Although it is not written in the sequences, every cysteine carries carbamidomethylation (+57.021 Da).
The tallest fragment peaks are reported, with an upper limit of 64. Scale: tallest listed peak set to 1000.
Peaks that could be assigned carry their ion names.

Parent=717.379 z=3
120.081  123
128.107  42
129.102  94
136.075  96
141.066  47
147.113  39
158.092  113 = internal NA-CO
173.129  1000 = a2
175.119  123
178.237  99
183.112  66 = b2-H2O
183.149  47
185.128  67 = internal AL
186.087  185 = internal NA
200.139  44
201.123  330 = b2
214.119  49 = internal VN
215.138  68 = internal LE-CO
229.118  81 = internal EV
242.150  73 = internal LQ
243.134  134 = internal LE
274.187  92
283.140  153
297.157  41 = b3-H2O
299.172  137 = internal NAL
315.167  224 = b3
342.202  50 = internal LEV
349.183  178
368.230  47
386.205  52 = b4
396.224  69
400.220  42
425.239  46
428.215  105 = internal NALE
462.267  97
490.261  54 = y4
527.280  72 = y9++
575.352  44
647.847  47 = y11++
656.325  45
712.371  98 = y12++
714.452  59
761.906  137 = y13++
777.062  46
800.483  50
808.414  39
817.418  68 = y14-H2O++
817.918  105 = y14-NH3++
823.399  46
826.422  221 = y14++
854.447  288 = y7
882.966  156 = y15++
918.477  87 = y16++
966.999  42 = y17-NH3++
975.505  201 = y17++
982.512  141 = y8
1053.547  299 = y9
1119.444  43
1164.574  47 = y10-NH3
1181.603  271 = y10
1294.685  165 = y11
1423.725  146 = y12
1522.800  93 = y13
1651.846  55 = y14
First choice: TVNALEVELQAQHNLRDSL
Match confidence: 99%
Calculated mass: 2149.1127 Da
Share of listed intensity explained: 75%
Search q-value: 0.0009
Observed mass: 2149.115 Da
Peptide ends: one end was not made by the enzyme
Residues whose order the peaks leave open: T1-V2, H13-L15, R16-L19

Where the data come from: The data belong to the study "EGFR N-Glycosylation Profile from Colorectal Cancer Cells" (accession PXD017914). The sample originates from Homo sapiens. Sample conditions: material: EGFR immunoprecipitate from colorectal cancer cells (in-gel digest); extract: EGFR immunoprecipitation, ~170 kDa gel band. For digestion, trypsin was used. Instrument: Orbitrap Fusion, HCD.